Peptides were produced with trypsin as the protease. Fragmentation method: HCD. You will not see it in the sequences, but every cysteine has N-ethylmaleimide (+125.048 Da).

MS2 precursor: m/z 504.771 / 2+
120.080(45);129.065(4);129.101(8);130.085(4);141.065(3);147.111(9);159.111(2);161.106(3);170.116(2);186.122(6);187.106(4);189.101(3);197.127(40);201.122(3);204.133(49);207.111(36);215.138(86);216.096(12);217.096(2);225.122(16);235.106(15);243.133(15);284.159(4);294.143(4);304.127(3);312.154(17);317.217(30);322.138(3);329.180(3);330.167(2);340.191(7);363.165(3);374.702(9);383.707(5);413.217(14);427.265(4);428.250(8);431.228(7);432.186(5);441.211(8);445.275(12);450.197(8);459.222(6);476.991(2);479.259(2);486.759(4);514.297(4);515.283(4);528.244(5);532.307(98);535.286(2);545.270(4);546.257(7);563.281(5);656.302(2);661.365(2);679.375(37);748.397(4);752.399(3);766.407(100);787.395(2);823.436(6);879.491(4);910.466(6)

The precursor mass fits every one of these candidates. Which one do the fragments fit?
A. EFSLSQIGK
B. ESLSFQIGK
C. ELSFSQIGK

The answer is C. b and y ion matches: 6 for A, 8 for B and 12 for C.

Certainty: confident, 99%
Explained peaks:
y(7): 766.407
y(5): 532.307
a(2): 215.138
y(2): 204.133
imm(F): 120.080
y(6): 679.375
int(SF-CO): 207.111
y(3): 317.217
b(3)-H2O: 312.154
b(2)-H2O: 225.122
int(SF): 235.106
b(2): 243.133
y(4): 445.275
int(SQ): 216.096
y(7)-H2O++: 374.702
y(1): 147.111
y(1)-H2O: 129.101
y(4)-NH3: 428.250
int(SFSQ): 450.197
b(5)-H2O: 546.257
y(6)++: 340.191
b(4)-H2O: 459.222
y(2)-H2O: 186.122
y(7)++: 383.707
y(7)-H2O: 748.397
y(5)-NH3: 515.283
y(1)-NH3: 130.085
y(4)-H2O: 427.265
y(8): 879.491
y(5)-H2O: 514.297
y(2)-NH3: 187.106
int(FSQ): 363.165
int(LS): 201.122
int(SFS): 322.138
int(SQI): 329.180
int(SFS-H2O): 304.127
y(6)-H2O: 661.365
b(7)-H2O: 787.395
b(3): 330.167
int(SF-H2O): 217.096